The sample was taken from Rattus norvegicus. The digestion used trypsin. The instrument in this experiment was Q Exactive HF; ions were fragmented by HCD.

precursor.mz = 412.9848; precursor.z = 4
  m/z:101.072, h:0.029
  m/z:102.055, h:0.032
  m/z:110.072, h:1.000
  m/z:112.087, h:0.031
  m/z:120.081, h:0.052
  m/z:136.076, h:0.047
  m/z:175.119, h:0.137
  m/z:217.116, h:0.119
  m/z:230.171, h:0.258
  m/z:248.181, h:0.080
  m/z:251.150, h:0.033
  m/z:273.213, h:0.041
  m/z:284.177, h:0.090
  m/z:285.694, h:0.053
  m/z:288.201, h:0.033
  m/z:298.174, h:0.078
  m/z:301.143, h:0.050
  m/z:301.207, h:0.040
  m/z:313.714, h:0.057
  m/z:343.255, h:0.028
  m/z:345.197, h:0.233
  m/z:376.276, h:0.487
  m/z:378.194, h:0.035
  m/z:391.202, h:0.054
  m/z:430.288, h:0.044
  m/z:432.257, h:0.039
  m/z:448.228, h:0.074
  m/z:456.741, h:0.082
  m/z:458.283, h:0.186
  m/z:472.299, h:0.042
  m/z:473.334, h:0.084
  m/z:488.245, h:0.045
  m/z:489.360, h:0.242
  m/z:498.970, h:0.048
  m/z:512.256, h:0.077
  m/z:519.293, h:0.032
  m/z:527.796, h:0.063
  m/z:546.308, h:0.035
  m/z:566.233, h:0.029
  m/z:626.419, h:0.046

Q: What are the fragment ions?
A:
376.276  y1 +K(tmt)
489.360  y2 +L
626.419  y3 +H
313.714  y3^2
527.796  y7^2
345.197  b1 +(tmt)-D
458.283  b2 +L
298.174  b3^2 +H
391.202  b5^2 +AD
448.228  b6^2 +N
512.256  b7^2 +Q
430.288  a2
251.150  int. LH
101.072  imm Q
110.072  imm H
230.171  tag ion

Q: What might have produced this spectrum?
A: (tmt)-DLHADNQHLK(tmt) [very high, 99%]

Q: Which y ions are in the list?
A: y1, y2, y3 and y7.